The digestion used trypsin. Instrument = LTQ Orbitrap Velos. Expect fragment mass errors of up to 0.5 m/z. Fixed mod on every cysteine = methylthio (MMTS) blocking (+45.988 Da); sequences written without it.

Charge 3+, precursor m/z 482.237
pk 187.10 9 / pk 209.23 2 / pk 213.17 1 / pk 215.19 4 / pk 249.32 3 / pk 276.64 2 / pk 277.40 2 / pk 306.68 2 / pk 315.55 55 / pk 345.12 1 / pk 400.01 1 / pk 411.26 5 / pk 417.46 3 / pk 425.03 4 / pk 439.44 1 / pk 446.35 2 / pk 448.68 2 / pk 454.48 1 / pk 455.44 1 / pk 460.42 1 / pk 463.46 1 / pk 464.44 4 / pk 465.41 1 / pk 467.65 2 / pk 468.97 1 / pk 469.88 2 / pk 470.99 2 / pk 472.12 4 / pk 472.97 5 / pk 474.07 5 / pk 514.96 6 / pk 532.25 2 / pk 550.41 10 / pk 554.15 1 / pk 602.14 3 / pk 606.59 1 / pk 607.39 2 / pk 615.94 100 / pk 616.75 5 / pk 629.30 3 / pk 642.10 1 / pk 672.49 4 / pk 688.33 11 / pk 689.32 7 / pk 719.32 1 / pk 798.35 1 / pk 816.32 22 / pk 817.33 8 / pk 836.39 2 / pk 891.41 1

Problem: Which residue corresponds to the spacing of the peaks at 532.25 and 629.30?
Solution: The peaks are 97.05 apart, matching proline (P) with residue mass 97.05.

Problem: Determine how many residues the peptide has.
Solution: 12 residues long.

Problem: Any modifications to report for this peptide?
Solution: No, none to report.

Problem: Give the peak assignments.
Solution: 187.10 is a2 | 215.19 is b2 | 315.55 is y5++ | 532.25 is y4 | 550.41 is y9++ | 615.94 is y10++ | 629.30 is y5 | 672.49 is y11++ | 816.32 is b7 | 817.33 is b7 iso1

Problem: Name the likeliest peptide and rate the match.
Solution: TLMAHFDPDNKR - 0.99

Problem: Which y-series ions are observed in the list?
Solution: y4, y5, y9, y10 and y11.

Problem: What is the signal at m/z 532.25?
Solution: Assignment for m/z 532.25: y4, i.e. the last 4 residues (DNKR), charge 1+.